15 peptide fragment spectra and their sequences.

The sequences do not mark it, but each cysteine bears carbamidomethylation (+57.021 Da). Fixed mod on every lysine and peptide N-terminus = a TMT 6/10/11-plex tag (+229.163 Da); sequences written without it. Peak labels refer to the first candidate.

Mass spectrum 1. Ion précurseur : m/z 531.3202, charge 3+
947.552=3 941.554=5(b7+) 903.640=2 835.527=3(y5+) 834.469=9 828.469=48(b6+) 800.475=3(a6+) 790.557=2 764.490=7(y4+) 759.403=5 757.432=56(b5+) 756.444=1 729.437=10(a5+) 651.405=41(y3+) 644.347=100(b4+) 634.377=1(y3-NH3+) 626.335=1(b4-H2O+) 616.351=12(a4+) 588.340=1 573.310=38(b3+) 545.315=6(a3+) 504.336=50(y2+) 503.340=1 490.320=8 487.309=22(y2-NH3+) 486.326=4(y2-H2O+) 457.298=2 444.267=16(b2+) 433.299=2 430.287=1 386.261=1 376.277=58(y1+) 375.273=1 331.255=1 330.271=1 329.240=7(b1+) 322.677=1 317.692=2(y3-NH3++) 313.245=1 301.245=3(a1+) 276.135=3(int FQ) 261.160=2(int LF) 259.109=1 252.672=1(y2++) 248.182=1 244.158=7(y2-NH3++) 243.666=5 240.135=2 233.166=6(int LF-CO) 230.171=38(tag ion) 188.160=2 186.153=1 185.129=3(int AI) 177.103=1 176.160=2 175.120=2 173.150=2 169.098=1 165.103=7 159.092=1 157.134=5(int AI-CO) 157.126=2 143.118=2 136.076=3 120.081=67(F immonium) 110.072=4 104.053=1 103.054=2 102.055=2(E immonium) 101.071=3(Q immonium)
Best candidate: VDEAIALFQK
Match probability: 99%
Other contenders: -
Elemental formula: C68[13C]8H124N14[15N]2O20
Protein's organism: Homo sapiens

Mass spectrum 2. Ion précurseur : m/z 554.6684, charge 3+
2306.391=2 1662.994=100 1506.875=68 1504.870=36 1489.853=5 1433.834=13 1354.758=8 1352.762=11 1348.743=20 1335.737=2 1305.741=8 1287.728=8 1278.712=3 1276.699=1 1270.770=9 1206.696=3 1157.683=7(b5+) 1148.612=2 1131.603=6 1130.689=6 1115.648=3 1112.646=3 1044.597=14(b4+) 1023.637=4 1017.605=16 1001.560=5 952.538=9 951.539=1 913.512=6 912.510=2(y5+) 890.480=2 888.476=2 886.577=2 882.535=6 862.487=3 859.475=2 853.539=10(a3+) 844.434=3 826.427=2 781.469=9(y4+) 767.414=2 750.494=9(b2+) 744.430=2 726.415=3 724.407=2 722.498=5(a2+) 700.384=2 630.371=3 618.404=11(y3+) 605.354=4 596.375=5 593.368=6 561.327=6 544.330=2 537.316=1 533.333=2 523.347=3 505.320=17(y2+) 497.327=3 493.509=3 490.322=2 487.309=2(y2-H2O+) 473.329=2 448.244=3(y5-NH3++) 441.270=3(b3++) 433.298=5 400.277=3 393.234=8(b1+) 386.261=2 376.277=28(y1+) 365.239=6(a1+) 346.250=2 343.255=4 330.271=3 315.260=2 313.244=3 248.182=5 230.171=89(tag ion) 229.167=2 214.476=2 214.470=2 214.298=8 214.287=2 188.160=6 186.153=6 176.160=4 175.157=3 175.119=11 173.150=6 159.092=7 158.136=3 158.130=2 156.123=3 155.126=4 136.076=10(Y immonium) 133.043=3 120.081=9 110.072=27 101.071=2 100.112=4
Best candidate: YKMYLEK
Match probability: 99%
Other contenders: -
Elemental formula: C70[13C]12H131N12[15N]3O18S
Protein's organism: Homo sapiens

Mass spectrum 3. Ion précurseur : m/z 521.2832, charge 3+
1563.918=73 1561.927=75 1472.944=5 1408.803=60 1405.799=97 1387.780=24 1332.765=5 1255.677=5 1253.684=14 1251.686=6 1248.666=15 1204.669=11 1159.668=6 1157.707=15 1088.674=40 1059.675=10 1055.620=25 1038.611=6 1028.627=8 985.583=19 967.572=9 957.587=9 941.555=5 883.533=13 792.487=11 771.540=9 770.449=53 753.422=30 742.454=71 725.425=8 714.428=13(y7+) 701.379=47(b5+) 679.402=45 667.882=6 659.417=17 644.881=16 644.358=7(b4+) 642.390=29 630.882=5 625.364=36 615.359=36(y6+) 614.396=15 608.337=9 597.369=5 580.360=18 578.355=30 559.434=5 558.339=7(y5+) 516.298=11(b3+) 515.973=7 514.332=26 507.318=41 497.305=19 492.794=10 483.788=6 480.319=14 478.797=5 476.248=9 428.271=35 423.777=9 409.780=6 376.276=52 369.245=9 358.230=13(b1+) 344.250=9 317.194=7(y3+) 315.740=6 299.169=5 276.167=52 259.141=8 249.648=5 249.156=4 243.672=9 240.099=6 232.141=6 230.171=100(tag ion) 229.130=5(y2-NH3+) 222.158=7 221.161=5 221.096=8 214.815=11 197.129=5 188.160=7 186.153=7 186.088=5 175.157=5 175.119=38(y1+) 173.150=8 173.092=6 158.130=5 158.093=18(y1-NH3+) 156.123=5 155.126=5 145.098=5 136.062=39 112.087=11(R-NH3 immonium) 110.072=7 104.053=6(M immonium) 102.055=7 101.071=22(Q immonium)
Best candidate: QASQGM[Oxidation]VGQLAAR
Match probability: 90%
Other contenders: -
Elemental formula: C61[13C]4H113N20[15N]O21S
Protein's organism: Homo sapiens

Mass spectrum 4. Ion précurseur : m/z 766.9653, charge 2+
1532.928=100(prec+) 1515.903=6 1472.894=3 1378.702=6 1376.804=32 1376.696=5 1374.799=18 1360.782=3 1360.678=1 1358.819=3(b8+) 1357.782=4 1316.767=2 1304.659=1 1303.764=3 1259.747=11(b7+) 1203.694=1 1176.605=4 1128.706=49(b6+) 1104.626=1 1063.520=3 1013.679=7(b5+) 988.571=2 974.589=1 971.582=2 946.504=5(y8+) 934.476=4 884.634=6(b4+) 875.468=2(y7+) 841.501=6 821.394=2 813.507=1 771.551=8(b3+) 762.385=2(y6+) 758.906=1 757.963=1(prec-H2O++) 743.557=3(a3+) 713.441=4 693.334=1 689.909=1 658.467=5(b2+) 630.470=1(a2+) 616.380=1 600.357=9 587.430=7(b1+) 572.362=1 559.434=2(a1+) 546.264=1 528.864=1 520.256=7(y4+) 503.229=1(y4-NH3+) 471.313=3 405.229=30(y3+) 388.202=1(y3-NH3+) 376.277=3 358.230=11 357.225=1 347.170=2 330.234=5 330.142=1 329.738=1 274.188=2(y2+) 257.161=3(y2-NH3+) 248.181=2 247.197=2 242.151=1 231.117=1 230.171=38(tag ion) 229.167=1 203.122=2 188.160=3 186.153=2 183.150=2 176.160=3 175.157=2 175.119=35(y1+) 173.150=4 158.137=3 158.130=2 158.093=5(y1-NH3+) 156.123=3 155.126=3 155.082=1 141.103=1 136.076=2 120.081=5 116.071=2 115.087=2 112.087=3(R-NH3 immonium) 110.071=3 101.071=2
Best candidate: KAILEDMVR
Match probability: 99%
Other contenders: -
Elemental formula: C62[13C]8H123N15[15N]2O18S

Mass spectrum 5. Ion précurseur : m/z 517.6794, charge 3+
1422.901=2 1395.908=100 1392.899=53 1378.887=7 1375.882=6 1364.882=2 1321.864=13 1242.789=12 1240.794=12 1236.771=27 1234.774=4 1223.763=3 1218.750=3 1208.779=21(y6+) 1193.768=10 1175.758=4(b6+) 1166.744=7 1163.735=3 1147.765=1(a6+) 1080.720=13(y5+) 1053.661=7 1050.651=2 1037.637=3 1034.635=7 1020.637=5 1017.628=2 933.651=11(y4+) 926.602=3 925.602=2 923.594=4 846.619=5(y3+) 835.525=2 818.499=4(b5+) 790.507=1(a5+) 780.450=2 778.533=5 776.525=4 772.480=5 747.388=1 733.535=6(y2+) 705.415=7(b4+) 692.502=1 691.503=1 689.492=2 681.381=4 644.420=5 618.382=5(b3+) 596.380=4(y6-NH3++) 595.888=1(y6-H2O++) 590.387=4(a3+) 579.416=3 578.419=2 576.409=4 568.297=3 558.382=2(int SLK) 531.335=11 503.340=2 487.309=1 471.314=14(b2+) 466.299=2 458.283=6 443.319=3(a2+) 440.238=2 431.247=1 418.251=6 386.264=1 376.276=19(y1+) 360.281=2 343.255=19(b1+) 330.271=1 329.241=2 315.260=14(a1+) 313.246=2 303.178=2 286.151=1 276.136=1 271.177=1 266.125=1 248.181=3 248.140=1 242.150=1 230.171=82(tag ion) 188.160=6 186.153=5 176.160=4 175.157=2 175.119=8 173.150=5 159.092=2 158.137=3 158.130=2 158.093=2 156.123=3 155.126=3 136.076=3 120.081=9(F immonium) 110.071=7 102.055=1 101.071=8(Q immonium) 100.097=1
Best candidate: LQFSLKK
Match probability: 99%
Other contenders: -
Elemental formula: C65[13C]12H130N13[15N]3O16
Protein's organism: Homo sapiens

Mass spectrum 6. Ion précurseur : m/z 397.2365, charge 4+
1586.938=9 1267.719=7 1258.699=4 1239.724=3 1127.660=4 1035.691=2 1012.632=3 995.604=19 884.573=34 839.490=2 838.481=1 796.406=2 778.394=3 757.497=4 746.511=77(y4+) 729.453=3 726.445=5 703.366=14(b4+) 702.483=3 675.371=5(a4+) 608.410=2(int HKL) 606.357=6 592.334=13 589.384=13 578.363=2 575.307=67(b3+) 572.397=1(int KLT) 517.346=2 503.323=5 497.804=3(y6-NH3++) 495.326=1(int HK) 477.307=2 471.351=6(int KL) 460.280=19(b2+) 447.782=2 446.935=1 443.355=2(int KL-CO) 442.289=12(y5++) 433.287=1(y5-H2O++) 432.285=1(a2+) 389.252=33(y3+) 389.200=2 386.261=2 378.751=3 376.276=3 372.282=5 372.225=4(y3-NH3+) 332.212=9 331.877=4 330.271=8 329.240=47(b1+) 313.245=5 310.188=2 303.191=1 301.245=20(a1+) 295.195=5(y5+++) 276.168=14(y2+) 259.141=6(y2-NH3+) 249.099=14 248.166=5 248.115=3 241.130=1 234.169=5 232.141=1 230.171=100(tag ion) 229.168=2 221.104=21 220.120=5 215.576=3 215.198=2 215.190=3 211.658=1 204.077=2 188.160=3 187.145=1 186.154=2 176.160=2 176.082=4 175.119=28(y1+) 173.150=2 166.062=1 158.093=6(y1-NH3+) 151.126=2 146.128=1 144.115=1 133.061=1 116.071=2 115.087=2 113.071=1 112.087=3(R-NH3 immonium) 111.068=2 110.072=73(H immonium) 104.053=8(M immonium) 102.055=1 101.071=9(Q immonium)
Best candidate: VMDQHKLTR
Match probability: 99%
Other contenders: -
Elemental formula: C63[13C]8H122N18[15N]2O18S
Protein's organism: Homo sapiens

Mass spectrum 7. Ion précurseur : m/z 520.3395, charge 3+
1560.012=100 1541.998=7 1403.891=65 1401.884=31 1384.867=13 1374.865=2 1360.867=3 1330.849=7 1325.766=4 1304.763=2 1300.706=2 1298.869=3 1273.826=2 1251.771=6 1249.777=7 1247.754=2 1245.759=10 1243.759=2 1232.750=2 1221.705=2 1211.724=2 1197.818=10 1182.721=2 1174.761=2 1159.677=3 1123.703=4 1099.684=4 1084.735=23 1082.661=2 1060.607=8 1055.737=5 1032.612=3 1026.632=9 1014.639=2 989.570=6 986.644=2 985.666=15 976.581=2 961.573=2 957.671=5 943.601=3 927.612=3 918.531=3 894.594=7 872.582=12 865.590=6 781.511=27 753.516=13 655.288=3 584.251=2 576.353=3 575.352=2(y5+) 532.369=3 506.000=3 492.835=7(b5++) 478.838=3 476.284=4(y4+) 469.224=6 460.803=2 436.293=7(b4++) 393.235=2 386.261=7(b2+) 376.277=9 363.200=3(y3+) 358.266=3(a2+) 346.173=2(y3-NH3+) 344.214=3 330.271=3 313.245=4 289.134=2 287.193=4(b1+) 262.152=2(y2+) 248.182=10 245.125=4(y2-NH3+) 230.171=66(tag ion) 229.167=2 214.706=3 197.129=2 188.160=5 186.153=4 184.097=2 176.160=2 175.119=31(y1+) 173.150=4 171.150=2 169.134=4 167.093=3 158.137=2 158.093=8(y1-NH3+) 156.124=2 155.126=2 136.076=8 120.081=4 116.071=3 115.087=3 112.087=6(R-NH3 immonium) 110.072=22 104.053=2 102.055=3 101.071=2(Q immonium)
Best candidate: GVQKLVLTSR
Match probability: 90%
Other contenders: -
Elemental formula: C64[13C]8H129N17[15N]2O18
Protein's organism: Homo sapiens

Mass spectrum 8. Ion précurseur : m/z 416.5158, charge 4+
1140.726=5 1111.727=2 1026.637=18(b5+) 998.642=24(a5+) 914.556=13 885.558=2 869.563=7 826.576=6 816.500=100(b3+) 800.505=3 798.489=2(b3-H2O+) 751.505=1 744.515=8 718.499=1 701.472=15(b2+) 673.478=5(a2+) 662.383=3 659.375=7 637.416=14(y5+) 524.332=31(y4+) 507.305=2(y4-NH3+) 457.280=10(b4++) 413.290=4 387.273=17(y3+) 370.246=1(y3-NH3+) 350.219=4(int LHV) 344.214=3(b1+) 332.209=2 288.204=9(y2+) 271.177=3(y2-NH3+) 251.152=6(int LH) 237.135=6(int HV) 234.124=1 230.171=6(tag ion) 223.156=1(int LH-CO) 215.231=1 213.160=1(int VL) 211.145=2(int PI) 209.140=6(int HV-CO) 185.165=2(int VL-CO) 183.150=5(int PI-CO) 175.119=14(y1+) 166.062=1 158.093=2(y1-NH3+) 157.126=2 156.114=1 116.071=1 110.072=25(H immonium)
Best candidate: NKDPILHVLR
Match probability: 99%
Other contenders: -
Elemental formula: C70[13C]8H133N19[15N]2O18
Protein's organism: Homo sapiens

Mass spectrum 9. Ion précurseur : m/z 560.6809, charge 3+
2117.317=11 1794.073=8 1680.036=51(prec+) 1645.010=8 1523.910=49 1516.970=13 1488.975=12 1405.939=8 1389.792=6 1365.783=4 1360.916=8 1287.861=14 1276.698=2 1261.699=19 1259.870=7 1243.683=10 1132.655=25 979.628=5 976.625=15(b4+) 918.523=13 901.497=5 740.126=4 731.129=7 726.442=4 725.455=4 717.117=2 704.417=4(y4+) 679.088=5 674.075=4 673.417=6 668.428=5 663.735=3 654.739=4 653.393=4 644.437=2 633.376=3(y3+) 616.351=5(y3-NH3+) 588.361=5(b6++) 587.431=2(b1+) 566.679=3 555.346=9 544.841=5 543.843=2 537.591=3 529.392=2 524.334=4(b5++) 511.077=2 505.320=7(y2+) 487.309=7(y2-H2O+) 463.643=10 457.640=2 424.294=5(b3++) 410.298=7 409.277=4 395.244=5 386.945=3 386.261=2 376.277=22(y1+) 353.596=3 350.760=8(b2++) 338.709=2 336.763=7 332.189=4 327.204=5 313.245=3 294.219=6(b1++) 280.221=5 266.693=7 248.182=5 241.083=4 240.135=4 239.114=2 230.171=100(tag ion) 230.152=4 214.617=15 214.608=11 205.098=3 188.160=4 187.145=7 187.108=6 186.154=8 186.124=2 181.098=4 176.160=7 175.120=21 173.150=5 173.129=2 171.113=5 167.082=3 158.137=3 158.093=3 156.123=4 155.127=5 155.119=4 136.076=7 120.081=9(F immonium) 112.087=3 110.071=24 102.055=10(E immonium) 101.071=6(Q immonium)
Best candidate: KLFEAQEK
Match probability: 90%
Other contenders: -
Elemental formula: C69[13C]12H133N14[15N]3O20
Protein's organism: Homo sapiens

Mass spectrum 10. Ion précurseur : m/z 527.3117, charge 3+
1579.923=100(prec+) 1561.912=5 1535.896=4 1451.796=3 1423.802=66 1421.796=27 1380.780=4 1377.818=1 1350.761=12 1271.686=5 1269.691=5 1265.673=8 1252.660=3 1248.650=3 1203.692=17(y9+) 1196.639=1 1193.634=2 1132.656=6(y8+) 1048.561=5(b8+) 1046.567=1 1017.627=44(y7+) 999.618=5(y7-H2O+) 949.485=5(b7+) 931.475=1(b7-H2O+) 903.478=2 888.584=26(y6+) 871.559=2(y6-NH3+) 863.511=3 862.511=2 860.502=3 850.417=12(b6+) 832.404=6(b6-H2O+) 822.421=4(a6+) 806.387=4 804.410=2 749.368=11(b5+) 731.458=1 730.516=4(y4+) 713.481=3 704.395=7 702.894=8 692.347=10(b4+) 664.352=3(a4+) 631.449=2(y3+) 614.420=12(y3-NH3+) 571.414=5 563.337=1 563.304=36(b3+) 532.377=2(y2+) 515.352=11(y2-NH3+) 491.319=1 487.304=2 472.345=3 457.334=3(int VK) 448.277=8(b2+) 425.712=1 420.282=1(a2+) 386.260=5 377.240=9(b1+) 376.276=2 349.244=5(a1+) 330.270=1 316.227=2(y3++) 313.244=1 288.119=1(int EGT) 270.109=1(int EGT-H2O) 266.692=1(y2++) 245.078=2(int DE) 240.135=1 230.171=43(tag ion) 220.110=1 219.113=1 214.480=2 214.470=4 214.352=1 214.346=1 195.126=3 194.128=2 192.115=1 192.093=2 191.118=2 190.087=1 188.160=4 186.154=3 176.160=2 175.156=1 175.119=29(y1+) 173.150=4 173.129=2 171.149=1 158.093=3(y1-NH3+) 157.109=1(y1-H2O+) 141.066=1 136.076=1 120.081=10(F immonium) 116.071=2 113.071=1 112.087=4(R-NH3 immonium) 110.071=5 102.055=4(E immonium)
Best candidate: FADEGTVVKR
Match probability: 99%
Other contenders: -
Elemental formula: C65[13C]8H120N16[15N]2O20
Protein's organism: Homo sapiens

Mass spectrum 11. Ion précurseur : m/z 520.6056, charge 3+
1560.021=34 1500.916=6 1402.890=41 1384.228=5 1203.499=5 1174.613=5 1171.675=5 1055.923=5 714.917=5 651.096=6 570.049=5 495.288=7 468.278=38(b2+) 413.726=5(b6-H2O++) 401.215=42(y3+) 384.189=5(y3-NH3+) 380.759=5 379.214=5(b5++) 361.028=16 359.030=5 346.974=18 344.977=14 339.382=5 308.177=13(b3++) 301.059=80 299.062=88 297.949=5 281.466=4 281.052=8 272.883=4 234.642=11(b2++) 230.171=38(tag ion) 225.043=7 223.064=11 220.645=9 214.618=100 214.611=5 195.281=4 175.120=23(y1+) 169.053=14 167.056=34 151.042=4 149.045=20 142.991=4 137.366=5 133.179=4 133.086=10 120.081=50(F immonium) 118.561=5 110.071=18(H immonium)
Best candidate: THFAASVTDPER
Match probability: 90%
Other contenders: -
Elemental formula: C65[13C]4H107N18[15N]O22
Protein's organism: Homo sapiens

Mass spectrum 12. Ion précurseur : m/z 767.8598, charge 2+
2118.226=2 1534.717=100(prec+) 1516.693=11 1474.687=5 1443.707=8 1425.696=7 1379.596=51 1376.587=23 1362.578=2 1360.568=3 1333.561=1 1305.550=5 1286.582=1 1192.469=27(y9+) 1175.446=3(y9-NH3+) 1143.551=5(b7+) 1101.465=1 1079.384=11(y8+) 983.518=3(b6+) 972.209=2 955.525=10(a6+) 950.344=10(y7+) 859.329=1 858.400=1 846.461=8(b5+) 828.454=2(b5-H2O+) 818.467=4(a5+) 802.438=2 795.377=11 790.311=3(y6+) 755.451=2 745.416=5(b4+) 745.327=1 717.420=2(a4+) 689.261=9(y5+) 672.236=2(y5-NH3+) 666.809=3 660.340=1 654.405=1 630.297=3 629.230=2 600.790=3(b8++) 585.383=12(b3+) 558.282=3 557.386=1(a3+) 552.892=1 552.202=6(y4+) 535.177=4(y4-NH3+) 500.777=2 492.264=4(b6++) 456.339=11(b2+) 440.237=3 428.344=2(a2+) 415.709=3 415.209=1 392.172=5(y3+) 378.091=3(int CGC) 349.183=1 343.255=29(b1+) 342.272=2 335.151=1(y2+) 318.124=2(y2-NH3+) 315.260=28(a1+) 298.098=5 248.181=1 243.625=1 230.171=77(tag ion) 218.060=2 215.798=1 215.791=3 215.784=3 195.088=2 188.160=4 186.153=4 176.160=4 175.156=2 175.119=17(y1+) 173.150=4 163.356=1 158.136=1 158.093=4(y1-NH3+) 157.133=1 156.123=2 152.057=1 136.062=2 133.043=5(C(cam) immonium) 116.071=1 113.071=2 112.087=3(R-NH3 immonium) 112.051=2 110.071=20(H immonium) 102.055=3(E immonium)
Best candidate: IIECTHCGCR
Match probability: 99%
Other contenders: -
Elemental formula: C58[13C]4H104N19[15N]O19S3
Protein's organism: Homo sapiens

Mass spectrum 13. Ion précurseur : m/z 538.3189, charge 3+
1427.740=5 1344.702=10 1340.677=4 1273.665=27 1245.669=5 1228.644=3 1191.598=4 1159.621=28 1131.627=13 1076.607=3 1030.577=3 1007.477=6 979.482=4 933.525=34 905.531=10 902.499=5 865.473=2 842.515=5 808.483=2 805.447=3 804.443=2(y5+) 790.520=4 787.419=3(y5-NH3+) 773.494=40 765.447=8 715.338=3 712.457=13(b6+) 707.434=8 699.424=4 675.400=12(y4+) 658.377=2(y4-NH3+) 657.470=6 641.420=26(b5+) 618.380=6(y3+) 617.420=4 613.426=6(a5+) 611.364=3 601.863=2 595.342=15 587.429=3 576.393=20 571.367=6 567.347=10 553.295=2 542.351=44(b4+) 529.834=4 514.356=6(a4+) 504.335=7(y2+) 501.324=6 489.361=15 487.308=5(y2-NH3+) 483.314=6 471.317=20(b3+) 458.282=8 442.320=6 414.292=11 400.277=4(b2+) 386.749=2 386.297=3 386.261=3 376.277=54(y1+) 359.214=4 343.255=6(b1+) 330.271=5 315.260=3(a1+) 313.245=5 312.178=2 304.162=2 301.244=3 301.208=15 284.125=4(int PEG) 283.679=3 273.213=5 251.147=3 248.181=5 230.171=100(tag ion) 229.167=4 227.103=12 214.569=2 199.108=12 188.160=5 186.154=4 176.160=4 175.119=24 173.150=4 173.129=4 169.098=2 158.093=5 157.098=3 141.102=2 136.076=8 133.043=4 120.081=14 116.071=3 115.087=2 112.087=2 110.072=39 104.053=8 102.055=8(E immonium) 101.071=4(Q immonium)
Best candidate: LGAAVAPEGNQK
Match probability: 99%
Other contenders: -
Elemental formula: C65[13C]8H123N17[15N]2O21
Protein's organism: Homo sapiens

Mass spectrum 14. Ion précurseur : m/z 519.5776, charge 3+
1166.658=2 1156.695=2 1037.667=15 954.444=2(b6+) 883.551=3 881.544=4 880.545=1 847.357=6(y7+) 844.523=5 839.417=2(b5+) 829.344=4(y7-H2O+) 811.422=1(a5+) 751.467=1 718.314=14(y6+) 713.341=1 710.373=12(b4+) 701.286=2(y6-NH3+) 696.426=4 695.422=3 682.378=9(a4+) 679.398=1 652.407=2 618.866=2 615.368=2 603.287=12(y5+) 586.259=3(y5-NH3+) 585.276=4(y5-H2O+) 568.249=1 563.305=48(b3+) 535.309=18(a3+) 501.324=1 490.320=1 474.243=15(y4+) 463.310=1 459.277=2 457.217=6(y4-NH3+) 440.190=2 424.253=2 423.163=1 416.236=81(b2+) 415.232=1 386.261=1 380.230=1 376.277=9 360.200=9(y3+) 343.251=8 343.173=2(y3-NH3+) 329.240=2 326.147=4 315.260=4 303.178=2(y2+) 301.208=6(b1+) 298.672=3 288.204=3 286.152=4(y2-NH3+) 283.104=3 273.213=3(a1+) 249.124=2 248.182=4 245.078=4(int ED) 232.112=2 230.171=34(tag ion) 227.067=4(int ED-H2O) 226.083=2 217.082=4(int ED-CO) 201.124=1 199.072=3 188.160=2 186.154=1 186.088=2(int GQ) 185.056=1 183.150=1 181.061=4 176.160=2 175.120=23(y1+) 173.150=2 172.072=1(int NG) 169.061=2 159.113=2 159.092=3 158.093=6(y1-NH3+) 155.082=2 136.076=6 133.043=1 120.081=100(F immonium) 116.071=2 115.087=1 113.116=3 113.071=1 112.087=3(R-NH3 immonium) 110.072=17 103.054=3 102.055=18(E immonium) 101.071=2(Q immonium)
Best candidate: ADFFEDENGQR
Match probability: 99%
Other contenders: -
Elemental formula: C64[13C]4H98N17[15N]O24
Protein's organism: Homo sapiens

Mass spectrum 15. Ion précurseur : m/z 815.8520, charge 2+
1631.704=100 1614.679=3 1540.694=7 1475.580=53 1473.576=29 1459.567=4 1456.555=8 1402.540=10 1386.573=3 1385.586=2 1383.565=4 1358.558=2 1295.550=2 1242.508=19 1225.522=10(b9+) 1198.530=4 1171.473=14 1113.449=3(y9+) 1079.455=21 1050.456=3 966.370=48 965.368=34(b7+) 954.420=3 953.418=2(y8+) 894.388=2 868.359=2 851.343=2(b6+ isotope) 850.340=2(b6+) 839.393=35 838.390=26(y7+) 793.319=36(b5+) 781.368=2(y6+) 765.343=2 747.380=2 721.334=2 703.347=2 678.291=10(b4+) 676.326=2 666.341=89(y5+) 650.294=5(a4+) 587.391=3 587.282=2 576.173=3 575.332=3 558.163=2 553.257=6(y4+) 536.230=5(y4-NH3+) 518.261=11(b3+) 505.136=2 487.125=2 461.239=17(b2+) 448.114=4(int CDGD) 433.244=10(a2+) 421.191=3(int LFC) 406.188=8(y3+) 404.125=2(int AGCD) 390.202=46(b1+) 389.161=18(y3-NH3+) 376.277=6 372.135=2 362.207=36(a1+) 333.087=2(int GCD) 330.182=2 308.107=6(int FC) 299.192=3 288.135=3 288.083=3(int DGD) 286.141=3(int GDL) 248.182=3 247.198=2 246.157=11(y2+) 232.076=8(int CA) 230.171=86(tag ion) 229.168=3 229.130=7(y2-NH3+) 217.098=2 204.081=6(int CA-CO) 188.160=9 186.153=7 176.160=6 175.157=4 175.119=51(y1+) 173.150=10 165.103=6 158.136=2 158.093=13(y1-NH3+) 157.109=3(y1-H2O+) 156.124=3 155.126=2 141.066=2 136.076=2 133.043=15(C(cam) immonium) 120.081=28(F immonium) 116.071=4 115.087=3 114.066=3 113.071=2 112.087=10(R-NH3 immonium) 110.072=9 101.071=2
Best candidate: CAGCDGDLFCAR
Match probability: 99%
Other contenders: -
Elemental formula: C62[13C]4H104N19[15N]O22S3
Protein's organism: Homo sapiens

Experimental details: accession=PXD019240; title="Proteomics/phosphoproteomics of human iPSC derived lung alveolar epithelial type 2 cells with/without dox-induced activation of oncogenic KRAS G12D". The sample derives from Homo sapiens. The digest was prepared with trypsin. Recorded on Q Exactive HF-X. Where isotope peaks gave a fragment's charge, it was converted to its singly charged m/z.